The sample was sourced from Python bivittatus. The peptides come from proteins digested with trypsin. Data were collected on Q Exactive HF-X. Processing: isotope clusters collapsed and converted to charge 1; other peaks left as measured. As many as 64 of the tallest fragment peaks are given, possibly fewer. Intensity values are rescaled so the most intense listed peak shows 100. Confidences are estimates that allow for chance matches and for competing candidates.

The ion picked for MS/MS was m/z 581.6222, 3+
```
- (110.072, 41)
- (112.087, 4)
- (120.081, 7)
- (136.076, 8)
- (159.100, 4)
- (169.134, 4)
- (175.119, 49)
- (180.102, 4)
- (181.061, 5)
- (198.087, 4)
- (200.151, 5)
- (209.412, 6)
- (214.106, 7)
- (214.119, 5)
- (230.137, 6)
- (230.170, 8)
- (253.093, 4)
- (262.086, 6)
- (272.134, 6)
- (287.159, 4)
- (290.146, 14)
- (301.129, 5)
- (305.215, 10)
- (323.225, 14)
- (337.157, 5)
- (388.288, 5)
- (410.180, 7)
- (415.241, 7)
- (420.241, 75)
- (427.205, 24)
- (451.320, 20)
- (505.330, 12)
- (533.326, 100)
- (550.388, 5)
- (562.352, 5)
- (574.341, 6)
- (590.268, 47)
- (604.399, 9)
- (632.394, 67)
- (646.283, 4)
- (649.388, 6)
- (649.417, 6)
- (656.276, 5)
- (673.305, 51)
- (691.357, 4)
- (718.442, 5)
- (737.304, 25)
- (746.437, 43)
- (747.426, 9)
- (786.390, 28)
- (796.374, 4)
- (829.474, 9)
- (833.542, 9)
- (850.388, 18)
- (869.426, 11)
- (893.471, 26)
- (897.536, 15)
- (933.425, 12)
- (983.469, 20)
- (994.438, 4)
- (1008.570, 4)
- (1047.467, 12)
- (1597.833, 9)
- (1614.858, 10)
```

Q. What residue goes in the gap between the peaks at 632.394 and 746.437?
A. They sit 114.043 apart, and that matches asparagine (N) (residue mass 114.043).

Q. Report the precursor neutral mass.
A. Take the m/z, subtract 1.00728, multiply what remains by 3, and you get 1741.845 Da.

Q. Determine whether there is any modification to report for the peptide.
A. The answer is yes: a TMTpro tag on the N-terminus, oxidation on M5 and oxidation on M7.

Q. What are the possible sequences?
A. (tmtpro)-DIVNM(ox)LM(ox)YHDR
Estimated probability: 99%

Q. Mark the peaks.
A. 533.33 = b2; 420.24 = b1; 632.39 = b3; 673.31 = y5-CH4SO; 175.12 = y1; 590.27 = y4; 746.44 = b4; 110.07 = H immonium; 786.39 = y6-CH4SO; 893.47 = b5; 737.30 = y5; 427.21 = y3; 850.39 = y6; 290.15 = y2; 1047.47 = y8-CH4SO; 505.33 = a2; 933.43 = y7-CH4SO; 305.22 = cleaved tag; 829.47 = b5-CH4SO; 604.40 = a3; 136.08 = Y immonium; 410.18 = y3-NH3; 214.11 = y3++; 262.09 = NM(ox) internal; 272.13 = y2-H2O; 718.44 = a4; 214.12 = VN internal; 301.13 = YH internal; 112.09 = R-NH3 immonium; 253.09 = HD internal

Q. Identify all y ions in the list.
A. y1, y2, y3, y4, y5 and y6.

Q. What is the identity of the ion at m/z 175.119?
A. Peak at m/z 175.119, assigned y1: the last residue (R), charge 1+.

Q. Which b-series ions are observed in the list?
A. b1, b2, b3, b4 and b5.

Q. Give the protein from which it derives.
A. Alpha-1,4 glucan phosphorylase (PYGM, A0A9F5J0H7), residues 686 to 696.